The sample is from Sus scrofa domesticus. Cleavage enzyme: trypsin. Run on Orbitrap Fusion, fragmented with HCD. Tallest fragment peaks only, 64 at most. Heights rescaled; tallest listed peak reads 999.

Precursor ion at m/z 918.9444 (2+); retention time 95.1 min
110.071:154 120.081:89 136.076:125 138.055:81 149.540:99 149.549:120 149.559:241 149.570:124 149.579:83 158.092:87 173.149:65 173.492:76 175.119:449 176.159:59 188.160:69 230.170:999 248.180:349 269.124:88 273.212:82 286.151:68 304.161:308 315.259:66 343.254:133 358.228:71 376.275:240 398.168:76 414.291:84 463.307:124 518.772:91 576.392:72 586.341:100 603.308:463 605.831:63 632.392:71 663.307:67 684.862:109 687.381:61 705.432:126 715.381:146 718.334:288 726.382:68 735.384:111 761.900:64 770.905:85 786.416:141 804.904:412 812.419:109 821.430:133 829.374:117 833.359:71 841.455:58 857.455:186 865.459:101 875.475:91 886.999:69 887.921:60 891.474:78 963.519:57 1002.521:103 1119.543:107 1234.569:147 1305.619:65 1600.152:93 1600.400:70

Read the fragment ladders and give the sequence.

The precursor's neutral mass is 1835.874 Da, given m/z 918.9444 and charge 2+.

y series, reading in from the C-terminus, initial value water plus a proton (19.018):
y1 175.119: +156.101 = R
y2 304.161: +129.042 = E
y? 603.308: +299.147 = a gap that may be L/I + W (this step gives no order)
y? 718.334: +115.026 = D
y? 833.359: +115.025 = D
Difference between MH+ and the last y ion: 1003.52 = a gap, left open

b ions, from the N-terminus, starting at a proton (1.007):
b? 586.341: +585.334 = a gap, left open
b? 715.381: +129.040 = E
b? 786.416: +71.035 = A
b? 857.455: +71.039 = A
b? 1119.543: +262.088 = a gap that may be D + F, or M + M (this step gives no order)
b? 1234.569: +115.026 = D
b? 1305.619: +71.050 = A

b 857.455 plus y 833.359 differs from the neutral mass plus two protons by 147.07 = F
b 1305.619 plus y 304.161 differs from the neutral mass plus two protons by 228.11 = a gap that may be D + L/I, or E + V, or M + P (this step gives no order)

From these steps alone: {585.334}EAAFDDA{228.11}ER.

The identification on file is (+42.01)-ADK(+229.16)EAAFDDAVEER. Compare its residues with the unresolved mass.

585.334 = (+42.01)-ADK(+229.16) (calculated 585.333)
228.11 = VE (calculated 228.111)
The peptide's calculated mass is 1835.874 Da.

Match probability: 0.99
Peak identities: 175.119 -> y1, 304.161 -> y2, 603.308 -> y5, 718.334 -> y6, 833.359 -> y7, 804.904 -> y12(2+), 586.341 -> b3, 715.381 -> b4, 786.416 -> b5, 857.455 -> b6, 1119.543 -> b8, 1234.569 -> b9, 1305.619 -> b10, 158.092 -> y1-17, 286.151 -> y2-18, 120.081 -> imm. F, 230.170 -> intact tag